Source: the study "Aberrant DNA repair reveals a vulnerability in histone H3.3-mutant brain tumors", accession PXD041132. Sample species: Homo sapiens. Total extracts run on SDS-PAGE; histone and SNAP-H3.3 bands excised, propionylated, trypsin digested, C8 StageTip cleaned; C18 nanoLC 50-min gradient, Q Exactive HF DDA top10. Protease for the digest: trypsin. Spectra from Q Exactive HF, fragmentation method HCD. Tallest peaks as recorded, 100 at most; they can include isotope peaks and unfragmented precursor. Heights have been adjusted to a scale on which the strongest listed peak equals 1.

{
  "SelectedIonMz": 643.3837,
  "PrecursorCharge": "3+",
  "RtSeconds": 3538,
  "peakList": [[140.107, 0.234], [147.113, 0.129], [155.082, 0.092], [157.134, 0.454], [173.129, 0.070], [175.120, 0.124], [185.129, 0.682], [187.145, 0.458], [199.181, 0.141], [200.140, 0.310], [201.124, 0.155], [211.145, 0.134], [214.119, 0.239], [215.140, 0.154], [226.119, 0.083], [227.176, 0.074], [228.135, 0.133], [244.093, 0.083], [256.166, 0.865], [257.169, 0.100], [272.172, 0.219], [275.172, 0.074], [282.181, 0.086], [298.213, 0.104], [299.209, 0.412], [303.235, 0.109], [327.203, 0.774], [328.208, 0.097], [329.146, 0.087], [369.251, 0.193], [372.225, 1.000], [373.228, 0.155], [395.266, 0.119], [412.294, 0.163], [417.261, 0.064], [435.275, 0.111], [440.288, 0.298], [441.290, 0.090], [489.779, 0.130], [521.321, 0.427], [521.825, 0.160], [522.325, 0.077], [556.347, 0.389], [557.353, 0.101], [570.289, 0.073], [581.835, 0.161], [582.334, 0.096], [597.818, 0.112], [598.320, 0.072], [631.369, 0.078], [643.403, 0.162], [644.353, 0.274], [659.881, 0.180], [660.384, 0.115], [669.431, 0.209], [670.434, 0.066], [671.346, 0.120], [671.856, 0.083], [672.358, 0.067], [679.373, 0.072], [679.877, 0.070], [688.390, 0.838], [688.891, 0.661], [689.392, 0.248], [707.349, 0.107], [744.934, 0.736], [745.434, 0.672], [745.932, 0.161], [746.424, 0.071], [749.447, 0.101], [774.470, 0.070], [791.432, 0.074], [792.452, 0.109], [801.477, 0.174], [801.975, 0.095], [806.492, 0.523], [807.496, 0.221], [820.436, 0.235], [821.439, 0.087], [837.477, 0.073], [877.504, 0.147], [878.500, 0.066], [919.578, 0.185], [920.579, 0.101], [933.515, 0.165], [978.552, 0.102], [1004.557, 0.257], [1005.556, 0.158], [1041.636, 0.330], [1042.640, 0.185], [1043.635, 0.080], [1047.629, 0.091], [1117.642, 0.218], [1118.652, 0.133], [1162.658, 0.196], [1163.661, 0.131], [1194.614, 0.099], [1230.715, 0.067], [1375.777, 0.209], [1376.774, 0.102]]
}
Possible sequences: {"LAAAILGGVDQIHIK(+56.03)PGAK": "good"}
Modified residues: propionylation on K15
Molecular formula: C88H150N24O24
Theoretical neutral mass: 1927.1255 Da
Explained intensity: 69%
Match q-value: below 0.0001
Protein match: rRNA 2'-O-methyltransferase fibrillarin (FBL, P22087)
Residues: 144-162
Organism: Homo sapiens
Peak labels: 372.225 y_4; 256.166 b_3; 688.390 y_13(2+); 327.203 b_4; 744.934 y_14(2+); 185.129 b_2; 745.434 y_14(2+) isotope; 688.891 y_13(2+) isotope; 806.492 y_7; 157.134 a_2; 299.209 a_4; 556.347 y_5; 200.140 y_2-H2O; 440.288 b_5; 689.392 y_13(2+) 2nd isotope; 214.119 int. AAA; 807.496 y_7 isotope; 1375.777 y_13; 669.431 y_6; 1162.658 y_10; 369.251 int. AAIL; 919.578 y_8; 659.881 y_12(2+); 801.477 y_15(2+); 412.294 a_5; 581.835 y_10(2+); 745.932 y_14(2+) 2nd isotope; 373.228 y_4 isotope; 201.124 y_2-NH3; 199.181 int. IL-CO; 228.135 int. LGG; 1163.661 y_10 isotope; 147.113 y_1; 395.266 int. IK(+56.03)P; 660.384 y_12(2+) isotope; 435.275 int. HIK(+56.03); 298.213 int. IK(+56.03); 1376.774 y_13 isotope; 920.579 y_8 isotope; 557.353 y_5 isotope; 257.169 b_3 isotope; 328.208 b_4 isotope; 582.334 y_10(2+) isotope; 801.975 y_15(2+) isotope; 155.082 int. PG; 1047.629 y_9; 441.290 b_5 isotope; 329.146 int. GGVD; 282.181 int. K(+56.03)P; 226.119 int. PGA; 244.093 int. DQ; 631.369 y_11(2+); 227.176 int. IL; 275.172 y_3; 670.434 y_6 isotope